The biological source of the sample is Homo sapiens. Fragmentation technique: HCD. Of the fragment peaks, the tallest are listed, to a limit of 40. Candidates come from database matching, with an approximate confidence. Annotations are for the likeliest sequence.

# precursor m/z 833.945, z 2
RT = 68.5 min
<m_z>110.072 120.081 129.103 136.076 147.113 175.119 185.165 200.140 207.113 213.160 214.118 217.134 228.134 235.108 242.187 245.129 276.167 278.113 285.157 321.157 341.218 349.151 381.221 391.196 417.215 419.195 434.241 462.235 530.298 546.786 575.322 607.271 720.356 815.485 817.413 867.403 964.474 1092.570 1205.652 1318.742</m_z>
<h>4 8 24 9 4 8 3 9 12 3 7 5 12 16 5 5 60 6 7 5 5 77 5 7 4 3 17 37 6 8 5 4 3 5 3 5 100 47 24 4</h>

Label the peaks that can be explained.
y1+ at 175.119, y2+ at 276.167, y3+ at 391.196, y5+ at 607.271, y6+ at 720.356, y8+ at 964.474, y9+ at 1092.570, y9++ at 546.786, y10+ at 1205.652, y11+ at 1318.742, b2+ at 235.108, b3+ at 349.151, b4+ at 462.235, b5+ at 575.322, a2+ at 207.113, a3+ at 321.157, a4+ at 434.241, NL-CO internal at 200.140, PF-CO internal at 217.134, NL internal at 228.134, IK internal at 242.187, PF internal at 245.129, YN internal at 278.113, NLI internal at 341.218, F immonium at 120.081, Y immonium at 136.076

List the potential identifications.
AYNLIKPFLSEDTR
Posterior probability: 0.99

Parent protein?
SEC14-like protein 2 (SEC14L2, O76054), residues 201 to 214.